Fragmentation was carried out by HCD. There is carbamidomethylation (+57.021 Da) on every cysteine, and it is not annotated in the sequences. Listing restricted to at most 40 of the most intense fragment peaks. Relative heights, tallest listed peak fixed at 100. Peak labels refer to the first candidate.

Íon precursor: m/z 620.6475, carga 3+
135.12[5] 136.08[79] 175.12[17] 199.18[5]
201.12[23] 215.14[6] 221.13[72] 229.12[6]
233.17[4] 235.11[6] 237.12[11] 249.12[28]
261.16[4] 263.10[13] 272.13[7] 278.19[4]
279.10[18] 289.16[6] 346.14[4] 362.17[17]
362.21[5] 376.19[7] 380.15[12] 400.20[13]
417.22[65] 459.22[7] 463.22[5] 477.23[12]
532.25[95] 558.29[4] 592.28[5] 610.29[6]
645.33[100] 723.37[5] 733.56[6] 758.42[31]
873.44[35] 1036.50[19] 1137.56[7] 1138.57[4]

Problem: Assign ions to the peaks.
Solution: 175.12 [y(1)]; 289.16 [y(2)]; 417.22 [y(3)]; 532.25 [y(4)]; 645.33 [y(5)]; 758.42 [y(6)]; 873.44 [y(7)]; 1036.50 [y(8)]; 1137.56 [y(9)]; 249.12 [b(2)]; 463.22 [b(4)]; 610.29 [b(5)]; 723.37 [b(6)]; 272.13 [y(2)-NH3]; 400.20 [y(3)-NH3]; 592.28 [b(5)-H2O]; 221.13 [a(2)]; 201.12 [DI-CO internal]; 215.14 [LT internal]; 229.12 [DI internal]; 233.17 [FL-CO internal]; 235.11 [DF-CO internal]; 261.16 [FL internal]; 263.10 [DF internal]; 279.10 [YD internal]; 362.17 [FVD internal]; 362.21 [FLT internal]; 376.19 [DFL internal]; 380.15 [TYD internal]; 477.23 [DFLT internal]; 136.08 [imm Y]

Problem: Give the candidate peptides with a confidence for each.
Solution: TFVDFLTYDILDQNR, 99%

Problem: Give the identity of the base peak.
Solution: You are looking at y(5) at m/z 645.33, which corresponds to the last 5 residues (LDQNR), charge 1+.

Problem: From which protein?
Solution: Glutathione S-transferase Mu 3 (GSTM3, P21266), residues 158 to 172.